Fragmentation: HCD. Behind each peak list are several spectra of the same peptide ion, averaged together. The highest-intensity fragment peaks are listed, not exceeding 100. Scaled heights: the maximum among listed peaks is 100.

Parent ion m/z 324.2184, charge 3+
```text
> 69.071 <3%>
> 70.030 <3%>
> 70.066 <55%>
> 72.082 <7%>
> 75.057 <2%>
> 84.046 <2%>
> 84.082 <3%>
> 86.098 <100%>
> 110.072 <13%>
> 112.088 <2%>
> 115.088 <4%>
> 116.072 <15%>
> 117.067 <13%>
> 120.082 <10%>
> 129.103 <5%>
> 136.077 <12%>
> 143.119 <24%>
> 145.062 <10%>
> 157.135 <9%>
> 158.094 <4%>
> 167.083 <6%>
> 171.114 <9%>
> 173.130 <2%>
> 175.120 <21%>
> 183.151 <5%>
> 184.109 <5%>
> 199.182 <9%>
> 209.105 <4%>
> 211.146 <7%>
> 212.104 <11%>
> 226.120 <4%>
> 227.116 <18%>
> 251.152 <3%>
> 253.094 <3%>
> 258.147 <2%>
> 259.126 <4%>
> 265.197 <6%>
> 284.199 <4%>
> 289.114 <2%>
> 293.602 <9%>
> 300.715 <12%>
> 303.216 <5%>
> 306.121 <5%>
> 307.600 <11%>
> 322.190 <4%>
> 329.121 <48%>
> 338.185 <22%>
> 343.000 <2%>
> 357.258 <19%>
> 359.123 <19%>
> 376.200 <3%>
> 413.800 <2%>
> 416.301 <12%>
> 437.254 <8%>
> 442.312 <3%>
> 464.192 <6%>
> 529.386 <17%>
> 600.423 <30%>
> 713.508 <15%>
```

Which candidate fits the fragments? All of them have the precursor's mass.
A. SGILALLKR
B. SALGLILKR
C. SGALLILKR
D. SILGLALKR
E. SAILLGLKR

The peptide is SGILALLKR (A).

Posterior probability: 99%
Labelled peaks: 84.08 (immonium K-NH3), 86.10 (immonium L/I), 112.09 (immonium R-NH3), 117.07 (a(2)), 143.12 (internal-GI-CO), 145.06 (b(2)), 158.09 (y(1)-NH3), 171.11 (internal-GI), 175.12 (y(1)), 258.15 (b(3)), 265.20 (y(4)²⁺), 284.20 (internal-GIL), 300.72 (y(5)²⁺), 303.22 (y(2)), 357.26 (y(6)²⁺), 413.80 (y(7)²⁺), 416.30 (y(3)), 442.31 (y(8)²⁺), 529.39 (y(4)), 600.42 (y(5)), 713.51 (y(6))